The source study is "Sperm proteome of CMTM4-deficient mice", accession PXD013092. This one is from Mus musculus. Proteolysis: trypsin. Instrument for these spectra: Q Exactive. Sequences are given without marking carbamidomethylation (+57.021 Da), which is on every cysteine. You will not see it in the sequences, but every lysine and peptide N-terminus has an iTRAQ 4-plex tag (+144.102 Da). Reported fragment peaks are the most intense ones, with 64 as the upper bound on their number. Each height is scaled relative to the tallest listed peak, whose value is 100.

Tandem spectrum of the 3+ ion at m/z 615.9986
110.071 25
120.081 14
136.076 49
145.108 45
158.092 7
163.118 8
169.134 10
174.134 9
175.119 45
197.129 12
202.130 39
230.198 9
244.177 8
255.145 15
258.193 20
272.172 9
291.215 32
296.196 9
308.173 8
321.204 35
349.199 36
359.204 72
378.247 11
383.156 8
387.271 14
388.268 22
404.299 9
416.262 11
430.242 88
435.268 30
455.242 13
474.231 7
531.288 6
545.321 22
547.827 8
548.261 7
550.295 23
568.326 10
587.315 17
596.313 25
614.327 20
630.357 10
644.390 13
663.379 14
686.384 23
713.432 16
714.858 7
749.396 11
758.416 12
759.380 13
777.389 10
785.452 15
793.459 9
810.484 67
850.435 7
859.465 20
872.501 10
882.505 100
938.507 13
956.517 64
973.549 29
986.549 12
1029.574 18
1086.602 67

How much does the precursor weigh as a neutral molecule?
Computed: 1844.974 Da. Method: (m/z − 1.00728) × 3.

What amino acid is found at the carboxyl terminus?
R, that is, arginine.

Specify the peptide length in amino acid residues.
It contains 15 residues.

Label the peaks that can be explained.
136.076,imm Y
145.108,cleaved tag
158.092,y1-NH3
175.119,y1
244.177,b1
387.271,y3
430.242,b3
596.313,b5-H2O
614.327,b5
630.357,y5
749.396,a6
758.416,y6
759.380,b6-H2O
777.389,b6
859.465,y7
938.507,y8-H2O
956.517,y8

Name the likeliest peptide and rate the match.
VADPSYLPTQQDVLR
Chance of being right: 98%

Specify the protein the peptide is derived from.
Guanine nucleotide-binding protein G(q) subunit alpha (Gnaq, P21279), residues 167 to 181.

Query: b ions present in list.
b1, b3, b5 and b6.

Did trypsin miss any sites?
None.